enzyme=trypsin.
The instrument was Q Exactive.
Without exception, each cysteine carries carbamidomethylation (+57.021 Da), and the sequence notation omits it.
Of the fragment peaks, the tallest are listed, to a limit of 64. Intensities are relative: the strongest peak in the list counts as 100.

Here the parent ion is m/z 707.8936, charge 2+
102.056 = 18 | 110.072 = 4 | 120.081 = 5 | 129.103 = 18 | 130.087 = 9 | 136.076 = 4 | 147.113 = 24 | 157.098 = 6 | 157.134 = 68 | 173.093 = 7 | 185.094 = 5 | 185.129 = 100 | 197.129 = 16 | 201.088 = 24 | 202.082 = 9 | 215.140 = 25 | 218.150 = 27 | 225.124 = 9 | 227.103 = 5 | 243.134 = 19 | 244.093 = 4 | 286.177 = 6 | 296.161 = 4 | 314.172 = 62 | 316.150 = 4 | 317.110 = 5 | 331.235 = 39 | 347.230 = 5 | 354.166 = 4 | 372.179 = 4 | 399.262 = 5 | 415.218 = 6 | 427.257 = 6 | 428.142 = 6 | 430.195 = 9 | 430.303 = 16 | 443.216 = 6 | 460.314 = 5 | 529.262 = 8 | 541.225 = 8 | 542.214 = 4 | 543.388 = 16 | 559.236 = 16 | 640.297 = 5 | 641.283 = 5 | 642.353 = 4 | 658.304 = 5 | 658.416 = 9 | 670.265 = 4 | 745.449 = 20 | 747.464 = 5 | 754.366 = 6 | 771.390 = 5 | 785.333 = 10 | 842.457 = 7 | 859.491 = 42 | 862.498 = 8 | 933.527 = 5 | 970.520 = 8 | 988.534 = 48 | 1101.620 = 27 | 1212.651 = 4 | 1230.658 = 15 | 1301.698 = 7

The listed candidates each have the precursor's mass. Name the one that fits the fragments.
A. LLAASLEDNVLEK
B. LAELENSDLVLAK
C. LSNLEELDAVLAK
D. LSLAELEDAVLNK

Answer: B (LAELENSDLVLAK). b and y ions matched: 2 for A, 15 for B, 5 for C and 2 for D.

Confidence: near certain
Assigned peaks: 102.056 (Imm-E), 129.103 (y(1)-H2O), 130.087 (y(1)-NH3), 147.113 (y(1)), 157.134 (a(2)), 173.093 (AE-CO internal), 185.129 (b(2)), 201.088 (AE internal), 202.082 (NS internal), 215.140 (EL-CO internal), 218.150 (y(2)), 225.124 (EL-H2O internal), 243.134 (EL internal), 244.093 (EN internal), 286.177 (a(3)), 296.161 (b(3)-H2O), 314.172 (b(3)), 316.150 (SDL internal), 317.110 (NSD internal), 331.235 (y(3)), 354.166 (ELE-H2O internal), 372.179 (ELE internal), 399.262 (a(4)), 415.218 (SDLV internal), 427.257 (b(4)), 430.195 (NSDL internal), 430.303 (y(4)), 443.216 (AELE internal), 543.388 (y(5)), 642.353 (y(12)-H2O 2+), 658.416 (y(6)), 745.449 (y(7)), 842.457 (y(8)-NH3), 859.491 (y(8)), 970.520 (y(9)-H2O), 988.534 (y(9)), 1101.620 (y(10)), 1212.651 (y(11)-H2O), 1230.658 (y(11)), 1301.698 (y(12))
Likely also present: SPSADTPEISNSADSTVLSLK/3 at m/z 707.02, with 185.094 (b(2)), 347.230 (y(3)), 460.314 (y(4)), 559.236 (b(6)), 747.464 (y(7)), 785.333 (b(8)), 933.527 (y(9))